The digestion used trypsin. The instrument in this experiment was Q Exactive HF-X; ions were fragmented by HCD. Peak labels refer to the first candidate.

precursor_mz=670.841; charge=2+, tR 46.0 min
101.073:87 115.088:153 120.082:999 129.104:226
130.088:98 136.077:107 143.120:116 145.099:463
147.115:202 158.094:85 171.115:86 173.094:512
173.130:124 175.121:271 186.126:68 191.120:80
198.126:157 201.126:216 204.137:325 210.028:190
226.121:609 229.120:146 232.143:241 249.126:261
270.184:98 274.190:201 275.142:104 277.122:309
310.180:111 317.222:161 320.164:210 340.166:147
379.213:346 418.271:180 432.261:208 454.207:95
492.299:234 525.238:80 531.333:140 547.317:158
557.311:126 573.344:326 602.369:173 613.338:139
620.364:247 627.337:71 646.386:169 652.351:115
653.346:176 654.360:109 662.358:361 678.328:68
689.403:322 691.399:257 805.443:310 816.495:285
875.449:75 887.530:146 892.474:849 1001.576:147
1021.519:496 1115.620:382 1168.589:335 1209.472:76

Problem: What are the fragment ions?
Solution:
y1: 175.12
y2: 232.14
y3: 379.21
y4: 492.30
y5: 620.36
y6: 691.40
y7: 805.44
y8: 892.47
y9: 1021.52
y10: 1168.59
b2: 173.09
b3: 320.16
y1-NH3: 158.09
y8-NH3: 875.45
a2: 145.10
imm(Q): 101.07
imm(F): 120.08

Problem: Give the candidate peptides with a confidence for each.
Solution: TAFESNAQIFGR, 99%

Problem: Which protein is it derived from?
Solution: Lipid II isoglutaminyl synthase (glutamine-hydrolyzing) subunit MurT (murT, A0AB35G1R1, Leuconostoc gelidum), residues 301 to 312 (other genes whose proteins hold it: 1).

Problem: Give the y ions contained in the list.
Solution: y1, y2, y3, y4, y5, y6, y7, y8, y9 and y10.

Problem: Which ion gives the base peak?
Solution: The ion at m/z 120.082 is imm(F), corresponding to the immonium ion of phenylalanine.

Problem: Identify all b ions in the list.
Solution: b2 and b3.